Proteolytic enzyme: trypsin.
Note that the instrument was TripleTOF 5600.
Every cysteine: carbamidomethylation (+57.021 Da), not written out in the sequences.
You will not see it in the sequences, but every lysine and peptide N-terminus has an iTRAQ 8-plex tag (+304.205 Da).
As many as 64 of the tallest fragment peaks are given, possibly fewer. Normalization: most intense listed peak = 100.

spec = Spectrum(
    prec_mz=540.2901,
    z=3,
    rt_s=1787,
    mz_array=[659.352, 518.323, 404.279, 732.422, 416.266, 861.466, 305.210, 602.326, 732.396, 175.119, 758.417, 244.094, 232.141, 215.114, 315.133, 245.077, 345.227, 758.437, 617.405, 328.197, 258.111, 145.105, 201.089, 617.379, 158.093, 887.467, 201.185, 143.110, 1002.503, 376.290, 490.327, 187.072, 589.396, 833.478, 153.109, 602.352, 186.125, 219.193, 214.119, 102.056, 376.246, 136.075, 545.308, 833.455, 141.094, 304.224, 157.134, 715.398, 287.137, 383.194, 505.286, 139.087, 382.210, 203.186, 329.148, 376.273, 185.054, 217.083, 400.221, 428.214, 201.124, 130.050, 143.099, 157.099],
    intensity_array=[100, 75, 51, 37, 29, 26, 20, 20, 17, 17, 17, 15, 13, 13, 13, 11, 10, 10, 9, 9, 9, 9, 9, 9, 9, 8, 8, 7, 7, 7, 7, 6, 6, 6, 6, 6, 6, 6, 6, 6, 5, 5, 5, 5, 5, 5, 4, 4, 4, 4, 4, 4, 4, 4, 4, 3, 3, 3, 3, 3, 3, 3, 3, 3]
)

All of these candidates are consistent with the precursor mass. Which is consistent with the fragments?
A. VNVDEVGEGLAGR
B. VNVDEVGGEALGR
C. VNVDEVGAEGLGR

B, sequence VNVDEVGGEALGR.

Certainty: high, 99%
What each peak is:
175.119	y1
232.141	y2
345.227	y3
416.266	y4
545.308	y5
602.326	y6
659.352	y7
758.417	y8
887.467	y9
1002.503	y10
404.279	b1
518.323	b2
732.422	b4
861.466	b5
158.093	y1-NH3
215.114	y2-NH3
328.197	y3-NH3
715.398	b4-NH3
376.290	a1
490.327	a2
589.396	a3
157.099	internal-VG
186.125	internal-NV-CO
187.072	internal-GE
201.089	internal-EA
214.119	internal-NV
217.083	internal-DE-CO
244.094	internal-GGE
245.077	internal-DE
258.111	internal-GEA
315.133	internal-GGEA
329.148	internal-NVD
102.056	imm(E)